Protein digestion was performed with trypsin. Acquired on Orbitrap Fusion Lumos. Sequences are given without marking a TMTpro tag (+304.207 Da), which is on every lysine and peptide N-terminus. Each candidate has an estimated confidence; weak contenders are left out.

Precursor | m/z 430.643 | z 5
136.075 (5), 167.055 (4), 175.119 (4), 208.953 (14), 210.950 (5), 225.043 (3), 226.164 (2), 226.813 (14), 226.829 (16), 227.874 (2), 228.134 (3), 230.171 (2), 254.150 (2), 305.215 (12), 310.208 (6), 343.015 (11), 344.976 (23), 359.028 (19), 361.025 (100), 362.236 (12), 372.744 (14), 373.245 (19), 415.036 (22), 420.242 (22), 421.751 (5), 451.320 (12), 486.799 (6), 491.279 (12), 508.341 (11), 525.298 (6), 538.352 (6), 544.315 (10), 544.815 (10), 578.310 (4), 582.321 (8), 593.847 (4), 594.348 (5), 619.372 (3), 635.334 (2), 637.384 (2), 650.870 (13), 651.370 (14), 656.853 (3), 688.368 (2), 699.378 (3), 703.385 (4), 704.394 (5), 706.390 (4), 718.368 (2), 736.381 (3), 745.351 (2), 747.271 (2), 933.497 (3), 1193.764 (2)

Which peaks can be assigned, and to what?
y1 +R = 175.119 | y3^2 +HK = 372.744 | y5^2 +ID = 486.799 | y6^2 +D = 544.315 | y7^2 +V = 593.847 | y8^2 +N = 650.870 | b1 +D = 420.242 | b2 +A = 491.279 | b3 +S = 578.310 | b4 +G = 635.334 | b5 +T = 736.381 | b5-H2O = 718.368 | cleaved tag = 305.215 | y6^2 isotope = 544.815 | y7^2 isotope = 594.348 | y8^2 isotope = 651.370

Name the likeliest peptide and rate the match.
DASGTINVDIDHKR
How sure: confident
Also possible: none found

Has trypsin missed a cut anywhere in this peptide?
1, namely after K13.

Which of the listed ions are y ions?
y1, y3, y5, y6, y7 and y8.